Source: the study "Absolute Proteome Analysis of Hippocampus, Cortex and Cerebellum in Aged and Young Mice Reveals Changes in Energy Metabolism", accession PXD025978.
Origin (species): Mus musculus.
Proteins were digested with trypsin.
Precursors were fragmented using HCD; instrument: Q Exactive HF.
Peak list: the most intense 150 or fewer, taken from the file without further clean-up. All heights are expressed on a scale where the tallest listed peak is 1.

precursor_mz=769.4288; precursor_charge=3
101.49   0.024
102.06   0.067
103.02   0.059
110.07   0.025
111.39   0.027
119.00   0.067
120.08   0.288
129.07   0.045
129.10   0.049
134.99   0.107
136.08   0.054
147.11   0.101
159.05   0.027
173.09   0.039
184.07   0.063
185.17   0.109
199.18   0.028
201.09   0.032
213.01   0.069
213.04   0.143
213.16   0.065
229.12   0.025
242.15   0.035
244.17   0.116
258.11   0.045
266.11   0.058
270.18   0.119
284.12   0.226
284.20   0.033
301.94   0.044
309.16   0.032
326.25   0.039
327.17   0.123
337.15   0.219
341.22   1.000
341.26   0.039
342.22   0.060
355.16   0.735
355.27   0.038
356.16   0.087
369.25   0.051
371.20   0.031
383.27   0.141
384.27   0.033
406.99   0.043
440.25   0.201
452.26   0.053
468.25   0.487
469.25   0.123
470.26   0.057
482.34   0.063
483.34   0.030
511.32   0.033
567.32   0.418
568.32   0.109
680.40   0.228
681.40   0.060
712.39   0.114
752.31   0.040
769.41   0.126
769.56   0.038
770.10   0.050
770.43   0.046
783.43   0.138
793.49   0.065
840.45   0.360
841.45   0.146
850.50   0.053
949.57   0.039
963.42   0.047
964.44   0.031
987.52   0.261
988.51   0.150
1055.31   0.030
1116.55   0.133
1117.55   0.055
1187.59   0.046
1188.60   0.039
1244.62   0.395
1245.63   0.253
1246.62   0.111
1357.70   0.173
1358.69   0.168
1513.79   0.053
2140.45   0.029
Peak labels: 341.22 y3, 355.16 b4, 468.25 b5, 567.32 b6, 1244.62 y12, 840.45 y8, 120.08 imm F, 987.52 y9, 680.40 b7, 284.12 b3, 337.15 b4-18, 440.25 a5, 1357.70 y13, 841.45 y8 M+1, 383.27 int VLLG, 783.43 y7, 1116.55 y10, 327.17 a4, 469.25 b5 M+1, 270.18 int LGV, 244.17 y2, 712.39 y6, 568.32 b6 M+1, 185.17 int IV-28, 147.11 y1, 356.16 b4 M+1, 102.06 imm E, 213.16 int IV, 793.49 b8, 681.40 b7 M+1, 342.22 y3 M+1, 266.11 b3-18, 470.26 y4, 1117.55 y10 M+1, 452.26 y4-18, 850.50 b9, 1513.79 y15, 129.10 y1-18, 1187.59 y11, 129.07 int GA, 258.11 int GAE, 1188.60 y11 M+1, 173.09 int AT, 326.25 int IVL, 949.57 b10, 242.15 int IGA, 284.20 int AIV, 201.09 int AE
Plausible peptides:
1) [Gln->pyro-Glu]-QATAIVLLGVIGAEFGAEIEPPK (confidence 99%)
Elemental formula: C107H172N24O32
Precursor error: +3.3 ppm
Protein's organism: Mus musculus